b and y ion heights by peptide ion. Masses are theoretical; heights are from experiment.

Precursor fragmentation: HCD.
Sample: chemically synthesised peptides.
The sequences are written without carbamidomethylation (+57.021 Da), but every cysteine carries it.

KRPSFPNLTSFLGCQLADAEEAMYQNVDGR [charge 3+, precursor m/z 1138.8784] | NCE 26
175.12 : 10 [y1]; 232.14 : 57 [y2]; 285.20 : 12 [b2]; 347.17 : 27 [y3]; 446.24 : 14 [y4];
560.28 : 38 [y5]; 616.36 : 15 [b5]; 638.35 : 17 [b11++]; 688.34 : 46 [y6]; 694.89 : 28 [b12++];
713.41 : 6 [b6]; 723.40 : 7 [b13++]; 803.41 : 18 [b14++]; 851.40 : 78 [y7]; 867.44 : 44 [b15++];
923.99 : 93 [b16++]; 940.54 : 15 [b8]; 959.50 : 100 [b17++]; 982.44 : 60 [y8]; 1017.02 : 98 [b18++];
1041.58 : 10 [b9]; 1052.54 : 53 [b19++]; 1053.48 : 73 [y9]; 1117.06 : 59 [b20++]; 1181.58 : 62 [b21++];
1182.52 : 75 [y10]; 1217.10 : 41 [b22++]; 1275.68 : 11 [b11]; 1282.62 : 43 [b23++]; 1311.56 : 48 [y11];
1364.15 : 21 [b24++]; 1382.60 : 45 [y12]; 1388.77 : 14 [b12]; 1428.18 : 9 [b25++]; 1445.79 : 10 [b13];
1497.63 : 55 [y13]; 1534.73 : 10 [b27++]; 1568.66 : 50 [y14]; 1681.75 : 13 [y15]

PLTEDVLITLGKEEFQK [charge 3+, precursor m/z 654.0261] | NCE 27
147.11 : 6 [y1]; 211.14 : 29 [b2]; 312.19 : 4 [b3]; 404.71 : 2 [y6++]; 422.24 : 4 [y3];
433.22 : 2 [y7++]; 489.77 : 3 [y8++]; 540.29 : 8 [y9++]; 551.28 : 4 [y4]; 556.26 : 2 [b5];
596.83 : 4 [y10++]; 655.33 : 8 [b6]; 680.33 : 4 [y5]; 702.91 : 5 [y12++]; 760.42 : 13 [y13++];
768.41 : 12 [b7]; 769.92 : 3 [b14++]; 808.42 : 3 [y6]; 824.94 : 14 [y14++]; 865.44 : 20 [y7];
875.47 : 100 [y15++]; 881.50 : 4 [b8]; 907.48 : 2 [b16++]; 932.01 : 25 [y16++]; 978.53 : 5 [y8];
982.55 : 3 [b9]; 1079.57 : 14 [y9]; 1192.66 : 6 [y10]; 1305.74 : 2 [y11]

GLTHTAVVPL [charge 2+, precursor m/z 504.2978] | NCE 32
132.10 : 4 [y1]; 171.11 : 2 [b2]; 229.15 : 100 [y2]; 409.22 : 1 [b4]; 510.27 : 2 [b5];
581.30 : 3 [b6]; 680.37 : 8 [b7]; 779.44 : 3 [b8]

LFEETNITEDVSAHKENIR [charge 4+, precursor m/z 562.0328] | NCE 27
261.16 : 9 [b2]; 390.20 : 2 [b3]; 390.21 : 2 [y10+++]; 398.72 : 4 [y6++]; 466.90 : 9 [y12+++];
477.76 : 11 [y8++]; 504.60 : 3 [y13+++]; 519.24 : 8 [b4]; 527.29 : 12 [y9++]; 584.81 : 33 [y10++];
649.33 : 54 [y11++]; 659.38 : 3 [y5]; 699.85 : 100 [y12++]; 711.35 : 4 [y18+++]; 734.34 : 15 [b6];
756.39 : 10 [y13++]; 796.44 : 3 [y6]; 813.42 : 3 [y14++]; 847.42 : 5 [b7]; 863.94 : 3 [y15++];
928.46 : 4 [y16++]; 954.51 : 3 [y8]

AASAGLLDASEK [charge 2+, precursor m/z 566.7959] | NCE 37
143.08 : 77 [b2]; 147.11 : 23 [y1]; 230.11 : 35 [b3]; 276.16 : 18 [y2]; 301.15 : 1 [b4];
358.17 : 5 [b5]; 363.19 : 56 [y3]; 434.22 : 76 [y4]; 471.26 : 3 [b6]; 549.25 : 75 [y5];
662.34 : 88 [y6]; 775.42 : 27 [y7]; 832.44 : 100 [y8]; 903.48 : 28 [y9]; 990.51 : 29 [y10];
1061.55 : 3 [y11]

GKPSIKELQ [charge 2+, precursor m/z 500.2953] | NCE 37
147.08 : 76 [y1]; 186.12 : 96 [b2]; 260.16 : 18 [y2]; 389.20 : 3 [y3]; 407.74 : 68 [y7++];
483.29 : 3 [b5]; 517.30 : 60 [y4]; 630.38 : 36 [y5]; 717.41 : 65 [y6]; 740.43 : 4 [b7];
814.47 : 100 [y7]

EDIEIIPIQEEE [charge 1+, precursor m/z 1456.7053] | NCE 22
148.06 : 1 [y1]; 277.10 : 1 [y2]; 358.16 : 1 [b3]; 487.20 : 2 [b4]; 534.20 : 2 [y4];
600.29 : 13 [b5]; 647.29 : 1 [y5]; 713.37 : 14 [b6]; 744.34 : 100 [y6]; 810.42 : 2 [b7];
857.43 : 10 [y7]; 923.51 : 4 [b8]; 970.51 : 2 [y8]; 1051.57 : 2 [b9]; 1099.55 : 1 [y9];
1180.61 : 3 [b10]; 1212.64 : 1 [y10]; 1309.65 : 2 [b11]

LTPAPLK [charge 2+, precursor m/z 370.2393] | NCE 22
147.11 : 2 [y1]; 215.14 : 38 [b2]; 263.17 : 62 [y5++]; 313.70 : 2 [y6++]; 357.25 : 23 [y3];
428.29 : 4 [y4]; 525.34 : 100 [y5]; 626.39 : 4 [y6]

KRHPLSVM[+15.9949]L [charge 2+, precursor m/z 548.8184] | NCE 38
132.10 : 11 [y1]; 260.16 : 4 [b4++]; 279.14 : 100 [y2]; 285.20 : 44 [b2]; 316.70 : 27 [b5++];
360.22 : 61 [b6++]; 378.21 : 7 [y3]; 409.75 : 73 [b7++]; 422.26 : 51 [b3]; 483.27 : 20 [b8++];
519.32 : 8 [b4]; 632.40 : 71 [b5]; 675.37 : 10 [y6]; 719.43 : 39 [b6]; 818.50 : 64 [b7];
965.53 : 7 [b8]